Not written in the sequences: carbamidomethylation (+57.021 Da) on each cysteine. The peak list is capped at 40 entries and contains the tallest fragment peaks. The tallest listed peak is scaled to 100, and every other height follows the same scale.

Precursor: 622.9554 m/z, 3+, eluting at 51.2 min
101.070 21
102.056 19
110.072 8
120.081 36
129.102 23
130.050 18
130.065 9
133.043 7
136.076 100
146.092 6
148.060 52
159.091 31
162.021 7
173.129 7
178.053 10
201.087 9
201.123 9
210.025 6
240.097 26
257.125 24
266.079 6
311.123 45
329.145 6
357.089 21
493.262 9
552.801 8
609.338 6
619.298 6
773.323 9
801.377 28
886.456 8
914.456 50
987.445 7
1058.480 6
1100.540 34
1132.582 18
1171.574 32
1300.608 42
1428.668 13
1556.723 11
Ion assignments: {"y1": 148.06, "y2": 311.12, "b2": 201.12, "b7": 801.38, "b8": 914.46, "b9": 1100.54, "b10": 1171.57, "b11": 1300.61, "b12": 1428.67, "b13": 1556.72, "y1-H2O": 130.05, "a2": 173.13, "a8": 886.46, "int. AE": 201.09, "int. QQ": 257.13, "int. AEQ": 329.15, "imm(Q)": 101.07, "imm(E)": 102.06, "imm(Y)": 136.08, "imm(W)": 159.09}
Putative peptide: LSDDDRVIWAEQQYE
Confidence: confident
Modified residues: none; Chemical formula: C81H119N21O30; Share of listed intensity explained: 71%; From protein: Neuroendocrine convertase 1 (PCSK1, P29120); Organism: Homo sapiens; Measured neutral mass: 1865.844 Da

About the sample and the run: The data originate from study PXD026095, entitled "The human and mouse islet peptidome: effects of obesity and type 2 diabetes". Species in the dataset: Homo sapiens and Mus musculus. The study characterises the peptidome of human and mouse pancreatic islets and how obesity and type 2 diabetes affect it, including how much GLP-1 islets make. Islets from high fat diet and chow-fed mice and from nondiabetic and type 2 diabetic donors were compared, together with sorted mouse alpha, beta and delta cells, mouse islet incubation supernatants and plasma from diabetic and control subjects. Protease digestion: not performed. MS instrument: Q Exactive.